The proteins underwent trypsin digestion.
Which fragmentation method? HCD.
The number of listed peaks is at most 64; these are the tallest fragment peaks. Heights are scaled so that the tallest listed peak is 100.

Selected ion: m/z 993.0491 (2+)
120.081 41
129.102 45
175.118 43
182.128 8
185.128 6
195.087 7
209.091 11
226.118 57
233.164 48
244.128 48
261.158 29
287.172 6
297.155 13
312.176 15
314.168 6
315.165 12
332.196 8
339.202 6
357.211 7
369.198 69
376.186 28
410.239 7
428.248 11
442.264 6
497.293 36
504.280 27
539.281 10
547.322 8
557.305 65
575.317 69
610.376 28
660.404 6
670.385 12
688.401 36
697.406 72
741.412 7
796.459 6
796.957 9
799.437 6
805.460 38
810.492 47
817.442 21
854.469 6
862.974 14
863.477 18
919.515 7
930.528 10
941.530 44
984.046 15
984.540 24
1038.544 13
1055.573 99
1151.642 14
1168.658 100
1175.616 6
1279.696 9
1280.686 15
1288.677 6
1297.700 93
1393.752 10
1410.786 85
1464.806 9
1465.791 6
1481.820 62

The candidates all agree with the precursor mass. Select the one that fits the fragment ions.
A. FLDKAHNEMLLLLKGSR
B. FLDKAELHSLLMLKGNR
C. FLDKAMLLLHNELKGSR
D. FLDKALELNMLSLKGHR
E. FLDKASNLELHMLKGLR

Best fit: D
Match counts for b and y ions: 11 for A, 13 for B, 11 for C, 25 for D and 11 for E.

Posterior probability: 0.99
Peak annotations: 1168.658 (y(10)); 1055.573 (y(9)); 1297.700 (y(11)); 1410.786 (y(12)); 697.406 (y(6)); 369.198 (y(3)); 575.317 (b(5)); 557.305 (b(5)-H2O); 1481.820 (y(13)); 244.128 (internal DK); 233.164 (a(2)); 810.492 (y(7)); 941.530 (y(8)); 175.118 (y(1)); 120.081 (imm. F); 805.460 (y(14)²⁺); 688.401 (b(6)); 497.293 (y(4)); 261.158 (b(2)); 376.186 (b(3)); 610.376 (y(5)); 504.280 (b(4)); 984.540 (prec-NH3²⁺); 817.442 (b(7)); 863.477 (y(15)²⁺ iso1); 984.046 (prec-H2O²⁺); 312.176 (y(2)); 862.974 (y(15)²⁺); 1038.544 (y(9)-NH3); 315.165 (internal DKA); 670.385 (b(6)-H2O); 428.248 (internal LDKA); 930.528 (b(8)); 1393.752 (y(12)-NH3); 1279.696 (y(11)-H2O); 796.957 (y(14)-H2O²⁺ iso1); 1464.806 (y(13)-NH3); 547.322 (a(5)); 741.412 (y(13)²⁺); 919.515 (y(16)²⁺); 357.211 (internal LDK); 195.087 (internal GH); 314.168 (internal ALE); 854.469 (y(15)-NH3²⁺); 799.437 (b(7)-H2O); 442.264 (internal KALE); 660.404 (a(6)); 185.128 (internal AL); 796.459 (y(14)-H2O²⁺); 1175.616 (b(10))